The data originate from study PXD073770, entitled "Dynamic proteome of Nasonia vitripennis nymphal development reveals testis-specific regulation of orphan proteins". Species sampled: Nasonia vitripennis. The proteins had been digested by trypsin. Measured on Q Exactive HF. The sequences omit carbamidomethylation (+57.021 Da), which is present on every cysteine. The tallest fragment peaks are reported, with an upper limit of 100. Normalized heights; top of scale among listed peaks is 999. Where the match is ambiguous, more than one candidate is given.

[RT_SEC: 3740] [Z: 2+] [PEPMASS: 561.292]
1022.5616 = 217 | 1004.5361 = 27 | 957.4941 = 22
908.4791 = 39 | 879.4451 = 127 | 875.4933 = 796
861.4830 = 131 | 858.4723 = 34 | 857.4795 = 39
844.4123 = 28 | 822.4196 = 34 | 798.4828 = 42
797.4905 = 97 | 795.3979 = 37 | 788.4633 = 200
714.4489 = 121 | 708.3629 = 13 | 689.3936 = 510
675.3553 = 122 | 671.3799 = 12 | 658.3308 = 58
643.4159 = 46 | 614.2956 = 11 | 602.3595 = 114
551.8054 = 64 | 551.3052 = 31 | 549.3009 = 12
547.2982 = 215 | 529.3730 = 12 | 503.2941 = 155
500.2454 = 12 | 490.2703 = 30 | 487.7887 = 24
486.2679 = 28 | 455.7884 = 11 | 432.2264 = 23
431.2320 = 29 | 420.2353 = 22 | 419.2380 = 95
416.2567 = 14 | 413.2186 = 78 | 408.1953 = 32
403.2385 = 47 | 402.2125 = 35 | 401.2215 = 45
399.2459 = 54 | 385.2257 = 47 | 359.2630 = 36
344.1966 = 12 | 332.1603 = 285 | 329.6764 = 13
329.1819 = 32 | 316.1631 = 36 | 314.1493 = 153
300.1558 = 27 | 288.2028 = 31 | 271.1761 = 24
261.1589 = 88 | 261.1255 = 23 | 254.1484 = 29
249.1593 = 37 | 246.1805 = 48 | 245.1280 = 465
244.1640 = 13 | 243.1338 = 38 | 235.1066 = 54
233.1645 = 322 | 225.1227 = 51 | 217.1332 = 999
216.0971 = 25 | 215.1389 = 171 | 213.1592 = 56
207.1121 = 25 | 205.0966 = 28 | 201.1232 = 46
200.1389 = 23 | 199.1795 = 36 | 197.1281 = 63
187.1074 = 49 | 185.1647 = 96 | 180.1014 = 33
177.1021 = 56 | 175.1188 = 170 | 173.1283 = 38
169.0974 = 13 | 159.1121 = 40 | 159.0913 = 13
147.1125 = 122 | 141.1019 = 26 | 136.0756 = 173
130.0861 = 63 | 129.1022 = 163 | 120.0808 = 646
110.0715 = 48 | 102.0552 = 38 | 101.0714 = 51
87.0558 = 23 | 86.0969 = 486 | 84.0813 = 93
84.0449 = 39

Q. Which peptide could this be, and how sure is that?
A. ELGFQGAPFR (high, 99%)

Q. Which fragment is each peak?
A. 84.0449 is immonium E-H2O, 86.0969 is immonium L/I, 101.0714 is immonium Q, 102.0552 is a1, 120.0808 is immonium F, 175.1188 is y1, 215.1389 is a2, 225.1227 is b2-H2O, 243.1338 is b2, 300.1558 is b3, 316.1631 is int(APF), 402.2125 is y3-NH3, 419.2380 is y3, 490.2703 is y4, 547.2982 is y5, 614.2956 is b6-H2O, 658.3308 is y6-NH3, 675.3553 is y6, 822.4196 is y7, 879.4451 is y8
Further peaks fit a co-eluting peptide: FLM[Oxidation]ANGLLVK, charge 2, m/z 561.32; its peaks: 147.1125 is y1, 246.1805 is y2, 261.1589 is b2, 359.2630 is y3, 408.1953 is b3, 529.3730 is y5, 643.4159 is y6, 714.4489 is y7, 861.4830 is y8